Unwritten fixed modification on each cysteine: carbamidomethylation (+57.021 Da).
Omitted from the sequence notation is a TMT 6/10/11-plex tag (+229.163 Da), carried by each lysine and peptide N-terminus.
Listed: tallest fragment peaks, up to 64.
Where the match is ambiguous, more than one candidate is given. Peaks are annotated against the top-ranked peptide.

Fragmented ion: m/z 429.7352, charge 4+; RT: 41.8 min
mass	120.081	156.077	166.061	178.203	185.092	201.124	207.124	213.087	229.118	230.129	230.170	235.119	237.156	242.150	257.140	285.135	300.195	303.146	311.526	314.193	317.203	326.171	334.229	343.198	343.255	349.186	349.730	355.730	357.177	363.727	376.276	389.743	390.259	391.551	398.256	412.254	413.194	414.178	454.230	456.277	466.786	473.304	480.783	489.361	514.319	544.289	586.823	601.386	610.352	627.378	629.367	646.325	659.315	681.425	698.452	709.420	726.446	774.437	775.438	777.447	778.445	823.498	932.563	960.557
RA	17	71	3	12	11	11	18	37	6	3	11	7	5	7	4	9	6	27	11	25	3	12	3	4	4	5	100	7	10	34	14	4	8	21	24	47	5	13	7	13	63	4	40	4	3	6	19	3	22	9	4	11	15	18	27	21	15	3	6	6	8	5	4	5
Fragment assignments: [(156.077, "y1 +H"), (303.146, "y2 +F"), (544.289, "y4 +IQ"), (659.315, "y5 +D"), (317.203, "b1 +S"), (473.304, "b2 +R"), (237.156, "b2++"), (627.378, "b4 +PG"), (314.193, "b4++"), (726.446, "b5 +V"), (363.727, "b5++"), (823.498, "b6 +P"), (412.254, "b6++"), (960.557, "b7 +H"), (480.783, "b7++"), (586.823, "b9++ +PD"), (391.551, "b9+++"), (285.135, "y2-H2O"), (413.194, "y3-H2O"), (414.178, "y3-NH3"), (456.277, "b2-NH3"), (610.352, "b4-NH3"), (709.420, "b5-NH3"), (698.452, "a5"), (932.563, "a7"), (185.092, "PD-CO internal"), (201.124, "DI-CO internal"), (207.124, "PH-CO internal"), (213.087, "PD internal"), (229.118, "DI internal"), (235.119, "PH internal"), (242.150, "IQ internal"), (326.171, "PDI internal"), (357.177, "DIQ internal"), (454.230, "PDIQ internal"), (120.081, "F immonium"), (230.170, "tag ion")]
Putative IDs:
1. SRPGVPHPDIQFH [0.99]
Modified residues: only the fixed ones
Elemental formula: C75[13C]4H119N22[15N]O20
Mass error: +0.6 ppm
Explained intensity: 64%
Measured neutral mass: 1714.912 Da
Cleavage: one end was not made by the enzyme
Order not fixed by the main ion series: P3-G4, I10-Q11

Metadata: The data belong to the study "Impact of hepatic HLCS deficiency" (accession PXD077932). The specimen is from Mus musculus. The sample: run type: fraction series; material: liver; genotype: Hlcs floxed; time: 24 h fasted; tmt mix: eGFP-injected control and iCre-injected Hlcs liver knockout; fraction: 16. Peptides were generated by digestion with trypsin. MS instrument: Orbitrap Fusion Lumos | fragmentation: HCD.